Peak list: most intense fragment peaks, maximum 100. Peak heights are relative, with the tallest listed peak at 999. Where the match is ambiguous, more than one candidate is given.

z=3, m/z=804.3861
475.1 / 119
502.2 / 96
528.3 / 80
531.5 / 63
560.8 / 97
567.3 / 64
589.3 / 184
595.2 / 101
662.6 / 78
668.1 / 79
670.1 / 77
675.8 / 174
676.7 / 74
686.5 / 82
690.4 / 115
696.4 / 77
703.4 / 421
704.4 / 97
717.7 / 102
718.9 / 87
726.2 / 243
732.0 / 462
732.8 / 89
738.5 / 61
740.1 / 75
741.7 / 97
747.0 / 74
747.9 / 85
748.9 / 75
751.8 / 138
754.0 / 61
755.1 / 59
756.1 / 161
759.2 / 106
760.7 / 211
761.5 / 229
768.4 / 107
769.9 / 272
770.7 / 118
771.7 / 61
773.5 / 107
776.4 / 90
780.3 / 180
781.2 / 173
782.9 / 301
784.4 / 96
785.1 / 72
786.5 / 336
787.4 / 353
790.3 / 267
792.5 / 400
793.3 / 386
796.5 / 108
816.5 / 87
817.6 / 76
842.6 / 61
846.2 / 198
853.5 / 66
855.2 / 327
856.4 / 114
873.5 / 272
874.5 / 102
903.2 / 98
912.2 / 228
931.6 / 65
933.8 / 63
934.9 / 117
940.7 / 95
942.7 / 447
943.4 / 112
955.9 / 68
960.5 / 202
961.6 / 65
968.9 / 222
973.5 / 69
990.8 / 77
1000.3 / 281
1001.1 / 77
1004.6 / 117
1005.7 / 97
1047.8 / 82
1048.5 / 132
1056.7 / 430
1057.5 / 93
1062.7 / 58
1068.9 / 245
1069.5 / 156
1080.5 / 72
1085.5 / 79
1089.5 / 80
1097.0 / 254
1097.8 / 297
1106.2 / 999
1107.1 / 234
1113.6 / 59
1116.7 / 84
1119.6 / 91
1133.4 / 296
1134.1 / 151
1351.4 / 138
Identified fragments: y4 at 475.1, y6 +GG at 589.3, y7 +N at 703.4, y8 +L at 816.5, y9 +G at 873.5, y10 +S at 960.5, y11(2+) +T at 531.5, y15(2+) at 696.4, y16(2+) +S at 740.1, y17(2+) +G at 768.4, y21(2+) at 942.7, y22(2+) +D at 1000.3, y23(2+) +I at 1056.7, y24(2+) +V at 1106.2, b5 at 528.3, b15(2+) at 675.8, b17(2+) +TS at 769.9, b19(2+) +GL at 855.2, b20(2+) +N at 912.2, b21(2+) +G at 940.7, b22(2+) +G at 968.9, b23(2+) +A at 1004.6, b25(2+) +QE at 1133.4, y7 M+1 at 704.4, y9 M+1 at 874.5, y10 M+1 at 961.6
Putative peptide: TVVIDPGHGGSDSGATSGLNGGAQEK, 0.99
PTMs: none | Calculated mass: 2410.1361 Da | Explained intensity: 37% | Observed mass: 2410.136 Da | Stretches of unproven order: T1-V2, P6-G9, D12-A15, Q24-E25

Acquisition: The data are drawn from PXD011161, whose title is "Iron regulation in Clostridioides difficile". Organism(s): Clostridioides difficile 050-P50-2011. The study examines how Clostridioides difficile adapts to iron limitation and what role the ferric uptake regulator Fur plays, using transcriptomics, proteomics and metabolomics. Wild type and a fur mutant were grown in minimal medium with low (0.2 µM) or high (15 µM) iron and harvested in exponential phase. The sample: material: cells (cytoplasmic proteome); genotype: wild type; treatment: low iron; dose: 0.2 µM iron; time: exponential growth phase; medium: Clostridium difficile minimal medium (CDMM). Protease for the digest: trypsin. Run on LTQ Orbitrap Elite, fragmented with CID. Fragment masses are of low resolution, good to about 0.5 m/z.